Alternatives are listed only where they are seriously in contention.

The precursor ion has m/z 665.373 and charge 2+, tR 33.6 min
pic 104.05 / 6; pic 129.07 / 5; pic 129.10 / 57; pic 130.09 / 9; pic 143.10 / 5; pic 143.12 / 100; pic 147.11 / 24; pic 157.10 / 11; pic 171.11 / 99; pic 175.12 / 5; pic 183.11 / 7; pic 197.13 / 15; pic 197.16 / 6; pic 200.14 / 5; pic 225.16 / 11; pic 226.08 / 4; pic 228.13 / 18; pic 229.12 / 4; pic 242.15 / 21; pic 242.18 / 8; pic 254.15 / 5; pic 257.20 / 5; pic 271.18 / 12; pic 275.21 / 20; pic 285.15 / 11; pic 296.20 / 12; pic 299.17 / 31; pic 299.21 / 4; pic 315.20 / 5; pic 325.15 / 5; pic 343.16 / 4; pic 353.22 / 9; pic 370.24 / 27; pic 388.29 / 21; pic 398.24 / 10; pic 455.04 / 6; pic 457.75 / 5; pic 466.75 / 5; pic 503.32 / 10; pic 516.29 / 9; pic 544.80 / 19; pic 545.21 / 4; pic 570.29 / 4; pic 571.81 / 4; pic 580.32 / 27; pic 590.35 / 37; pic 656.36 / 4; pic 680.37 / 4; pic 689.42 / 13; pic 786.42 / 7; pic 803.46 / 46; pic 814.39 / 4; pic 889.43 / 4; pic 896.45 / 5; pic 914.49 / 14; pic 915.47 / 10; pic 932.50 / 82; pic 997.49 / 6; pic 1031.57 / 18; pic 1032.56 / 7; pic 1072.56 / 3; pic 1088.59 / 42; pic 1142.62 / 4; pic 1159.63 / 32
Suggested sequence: GLAGVENVSDLKK (99%)
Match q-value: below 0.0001; Organism: Rattus norvegicus; Order not shown by the fragments: G1-L2
Peak annotations:
  129.07 int. AG
  129.10 y1-H2O
  130.09 y1-NH3
  143.12 a2
  147.11 y1
  157.10 int. GV
  171.11 b2
  228.13 int. AGV
  229.12 int. VE
  242.15 b3
  242.18 int. LK
  257.20 y2-H2O
  271.18 a4
  275.21 y2
  299.17 b4
  325.15 int. VEN-H2O
  343.16 int. VEN
  370.24 a5
  388.29 y3
  398.24 b5
  457.75 y8-H2O(2+)
  466.75 y8(2+)
  503.32 y4
  516.29 y9(2+)
  544.80 y10(2+)
  571.81 y11-NH3(2+)
  580.32 y11(2+)
  590.35 y5
  689.42 y6
  803.46 y7
  914.49 y8-H2O
  915.47 y8-NH3
  932.50 y8
  1031.57 y9
  1088.59 y10
  1159.63 y11

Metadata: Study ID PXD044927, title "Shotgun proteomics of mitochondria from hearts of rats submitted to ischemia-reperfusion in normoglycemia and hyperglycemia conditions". The sample analysed here came from Rattus norvegicus. The digesting enzyme was trypsin. Instrument used: Q Exactive HF.